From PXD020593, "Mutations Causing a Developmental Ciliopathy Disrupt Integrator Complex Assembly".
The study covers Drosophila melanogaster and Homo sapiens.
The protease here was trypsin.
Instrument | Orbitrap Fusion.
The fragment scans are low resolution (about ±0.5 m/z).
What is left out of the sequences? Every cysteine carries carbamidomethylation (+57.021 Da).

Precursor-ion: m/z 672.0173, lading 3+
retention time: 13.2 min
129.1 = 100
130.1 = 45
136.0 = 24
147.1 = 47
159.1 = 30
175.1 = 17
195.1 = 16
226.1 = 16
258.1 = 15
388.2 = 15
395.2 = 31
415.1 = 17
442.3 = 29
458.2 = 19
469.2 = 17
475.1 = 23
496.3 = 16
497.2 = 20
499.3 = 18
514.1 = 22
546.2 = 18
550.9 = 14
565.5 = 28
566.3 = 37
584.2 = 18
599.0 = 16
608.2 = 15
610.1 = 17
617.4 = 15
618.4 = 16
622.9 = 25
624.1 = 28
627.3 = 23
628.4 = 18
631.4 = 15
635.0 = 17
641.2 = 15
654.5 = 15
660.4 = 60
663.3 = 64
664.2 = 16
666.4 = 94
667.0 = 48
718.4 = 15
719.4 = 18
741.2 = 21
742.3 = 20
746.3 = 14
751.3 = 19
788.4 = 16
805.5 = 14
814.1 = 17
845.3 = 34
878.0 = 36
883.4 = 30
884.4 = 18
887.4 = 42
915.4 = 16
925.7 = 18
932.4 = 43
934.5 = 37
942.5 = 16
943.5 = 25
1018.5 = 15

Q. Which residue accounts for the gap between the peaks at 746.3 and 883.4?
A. gap=137.1; residue=histidine (H); residue mass=137.1

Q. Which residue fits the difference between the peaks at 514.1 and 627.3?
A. gap=113.2; residue=leucine or isoleucine (L/I); residue mass=113.1

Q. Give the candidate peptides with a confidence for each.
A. KGDNVINYNIHENDKIK
Confidence in the match: 99%

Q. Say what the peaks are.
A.
* 129.1 = y1-18
* 666.4 = precursor-18^3
* 147.1 = y1
* 566.3 = b10^2
* 934.5 = b16^2
* 878.0 = b15^2
* 883.4 = y7
* 442.3 = y7^2
* 943.5 = y16^2
* 136.0 = Imm-Y
* 627.3 = b6
* 514.1 = b5
* 741.2 = b7
* 497.2 = b5-17
* 751.3 = y12^2
* 884.4 = y7 iso1
* 635.0 = b11^2
* 814.1 = b14^2
* 415.1 = b4
* 496.3 = b5-18
* 915.4 = y15^2
* 617.4 = y5
* 388.2 = y3
* 1018.5 = b9
* 746.3 = y6

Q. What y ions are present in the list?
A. y1, y3, y5, y6, y7, y12, y15 and y16.